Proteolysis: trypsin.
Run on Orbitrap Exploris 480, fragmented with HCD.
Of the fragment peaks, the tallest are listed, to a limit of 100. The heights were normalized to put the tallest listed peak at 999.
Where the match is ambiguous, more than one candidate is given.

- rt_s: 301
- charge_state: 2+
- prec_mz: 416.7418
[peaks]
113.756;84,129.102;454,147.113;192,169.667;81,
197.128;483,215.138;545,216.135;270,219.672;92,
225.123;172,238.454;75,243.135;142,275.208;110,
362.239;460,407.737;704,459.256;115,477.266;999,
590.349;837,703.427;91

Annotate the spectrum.
129.102 is y1-H2O | 147.113 is y1 | 215.138 is a2 | 216.135 is internal SK | 225.123 is b2-H2O | 243.135 is b2 | 275.208 is y2 | 362.239 is y3 | 407.737 is parent-H2O++ | 459.256 is y4-H2O | 477.266 is y4 | 590.349 is y5 | 703.427 is y6

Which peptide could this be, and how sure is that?
ELIDSKK
Match confidence: 99%

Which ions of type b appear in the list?
b2.

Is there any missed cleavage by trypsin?
1 (after K6).

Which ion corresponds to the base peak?
The identity of the m/z 477.266 peak is y4: the last 4 residues (DSKK), charge 1+.